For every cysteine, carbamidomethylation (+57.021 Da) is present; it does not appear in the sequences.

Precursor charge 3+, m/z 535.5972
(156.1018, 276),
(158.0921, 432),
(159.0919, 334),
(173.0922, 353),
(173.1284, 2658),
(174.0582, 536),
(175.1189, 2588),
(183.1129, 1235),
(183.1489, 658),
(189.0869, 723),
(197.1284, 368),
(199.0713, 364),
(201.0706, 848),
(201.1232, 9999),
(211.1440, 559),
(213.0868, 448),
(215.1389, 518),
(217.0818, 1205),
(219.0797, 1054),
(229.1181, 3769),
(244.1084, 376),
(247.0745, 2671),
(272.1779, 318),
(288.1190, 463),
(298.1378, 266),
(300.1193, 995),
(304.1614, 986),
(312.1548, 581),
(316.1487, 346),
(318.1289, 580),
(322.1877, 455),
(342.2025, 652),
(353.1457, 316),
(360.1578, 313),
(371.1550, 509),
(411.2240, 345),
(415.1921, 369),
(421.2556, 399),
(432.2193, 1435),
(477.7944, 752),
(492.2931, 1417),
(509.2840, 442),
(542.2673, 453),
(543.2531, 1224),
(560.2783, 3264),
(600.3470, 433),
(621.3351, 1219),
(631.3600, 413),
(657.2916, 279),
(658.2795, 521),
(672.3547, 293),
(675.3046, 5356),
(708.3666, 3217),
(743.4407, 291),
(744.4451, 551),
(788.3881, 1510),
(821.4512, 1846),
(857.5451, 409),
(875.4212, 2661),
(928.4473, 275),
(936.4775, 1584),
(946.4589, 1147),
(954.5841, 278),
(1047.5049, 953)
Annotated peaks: 201.1232 -> a2, 675.3046 -> y5, 229.1181 -> b2, 560.2783 -> y4, 875.4212 -> y7, 175.1189 -> y1, 788.3881 -> y6, 432.2193 -> y3, 543.2531 -> y4-NH3, 217.0818 -> int SE, 946.4589 -> y8, 300.1193 -> int SET-H2O, 304.1614 -> y2, 1047.5049 -> y9, 189.0869 -> int SE-CO, 342.2025 -> b3, 318.1289 -> int SET, 658.2795 -> y5-NH3, 542.2673 -> y4-H2O, 158.0921 -> y1-NH3, 415.1921 -> y3-NH3, 199.0713 -> int SE-H2O, 173.0922 -> int TA, 316.1487 -> int SLD, 411.2240 -> b4-H2O, 657.2916 -> y5-H2O, 928.4473 -> y8-H2O, 298.1378 -> int SLD-H2O
Likeliest peptide: DLLSETASLDQQER 50%; alternatively DLLSETASIDQQER 50%
Observed mass: 1603.770 Da
Likely interfering peptide: MDLSEAVFR [z=2] - 247.0745 -> b2, 322.1877 -> y2, 360.1578 -> b3, 421.2556 -> y3, 492.2931 -> y4, 621.3351 -> y5, 708.3666 -> y6, 821.4512 -> y7, 936.4775 -> y8

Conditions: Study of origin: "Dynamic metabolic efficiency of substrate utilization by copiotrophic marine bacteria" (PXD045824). The study covers Alteromonas macleodii and Ruegeria pomeroyi DSS-3. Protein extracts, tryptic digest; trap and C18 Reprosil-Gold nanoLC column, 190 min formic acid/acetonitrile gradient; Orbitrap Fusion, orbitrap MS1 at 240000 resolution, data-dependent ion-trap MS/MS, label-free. Sample conditions: strain: DSS-3; material: cells; medium: glucose + acetate. The protease used was trypsin. The instrument used was Orbitrap Fusion.